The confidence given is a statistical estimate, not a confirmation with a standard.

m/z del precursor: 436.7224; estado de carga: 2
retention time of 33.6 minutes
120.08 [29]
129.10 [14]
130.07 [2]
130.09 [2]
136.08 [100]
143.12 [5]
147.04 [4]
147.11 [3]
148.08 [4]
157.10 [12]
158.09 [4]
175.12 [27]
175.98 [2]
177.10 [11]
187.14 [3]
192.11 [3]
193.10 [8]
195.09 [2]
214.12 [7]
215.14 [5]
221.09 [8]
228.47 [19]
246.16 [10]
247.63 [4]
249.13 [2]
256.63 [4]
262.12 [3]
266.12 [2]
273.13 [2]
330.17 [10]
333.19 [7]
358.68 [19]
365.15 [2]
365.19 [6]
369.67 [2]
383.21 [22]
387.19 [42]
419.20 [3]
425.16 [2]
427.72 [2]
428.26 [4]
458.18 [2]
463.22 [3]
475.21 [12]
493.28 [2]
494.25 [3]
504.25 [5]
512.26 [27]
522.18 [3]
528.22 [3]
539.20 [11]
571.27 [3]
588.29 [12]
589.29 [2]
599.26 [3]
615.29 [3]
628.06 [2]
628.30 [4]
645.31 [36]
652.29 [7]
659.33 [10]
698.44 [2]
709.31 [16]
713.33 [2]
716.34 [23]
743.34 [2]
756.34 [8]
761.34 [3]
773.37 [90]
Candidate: VGGFEHAR
Confidence: confident, 99%
Modifications: none
Formula: C38H57N13O11
Theoretical neutral mass: 871.4300 Da
Matched intensity: 51%
Bond coverage: 7 of 7
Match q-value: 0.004
Termini: one end was not made by the enzyme
Annotated peaks: 120.08 [F immonium] | 129.10 [a2] | 157.10 [b2] | 158.09 [y1-17] | 175.12 [y1] | 214.12 [b3] | 246.16 [y2] | 247.63 [y4-18^2] | 256.63 [y4^2] | 262.12 [internal GGF] | 330.17 [y5^2] | 358.68 [y6^2] | 383.21 [y3] | 387.19 [y7^2] | 427.72 [precursor-18^2] | 512.26 [y4] | 659.33 [y5] | 716.34 [y6] | 756.34 [y7-17] | 773.37 [y7]

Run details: The biological material was derived from Homo sapiens. Conditions of this sample: strain: HEK-293T; material: nuclear extract; extract: mNeonGreen-Trap immunoprecipitation. Protease used: trypsin. The peptide ions were fragmented by HCD; the mass spectrometer was Orbitrap Exploris 480.